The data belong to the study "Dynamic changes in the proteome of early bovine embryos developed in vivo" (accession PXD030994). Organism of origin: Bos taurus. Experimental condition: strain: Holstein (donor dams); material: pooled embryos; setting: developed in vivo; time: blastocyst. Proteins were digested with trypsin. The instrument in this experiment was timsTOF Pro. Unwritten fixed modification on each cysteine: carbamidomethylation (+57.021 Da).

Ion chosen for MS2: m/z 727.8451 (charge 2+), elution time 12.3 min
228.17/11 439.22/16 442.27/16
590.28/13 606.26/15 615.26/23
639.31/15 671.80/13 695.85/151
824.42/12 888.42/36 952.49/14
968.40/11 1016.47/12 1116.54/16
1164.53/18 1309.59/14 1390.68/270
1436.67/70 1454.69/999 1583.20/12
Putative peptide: ILNEM[Oxidation]RDQYEK
Estimated confidence: highly likely
PTMs: oxidation on M5
Calculated mass: 1453.6871 Da
Precursor mass error: -7.9 ppm
Bond coverage: 3 of 10
Neutral mass: 1453.676 Da
Residues the ladder does not order: I1-D7, E10-K11
Peak identities:
precursor 1454.69
precursor-CH4SO++ 695.85
b7 888.42
y9-CH4SO 1164.53
y3 439.22
y9-NH3++ 606.26
b8-CH4SO 952.49
b9++ 590.28
b8 1016.47
y7-NH3 968.40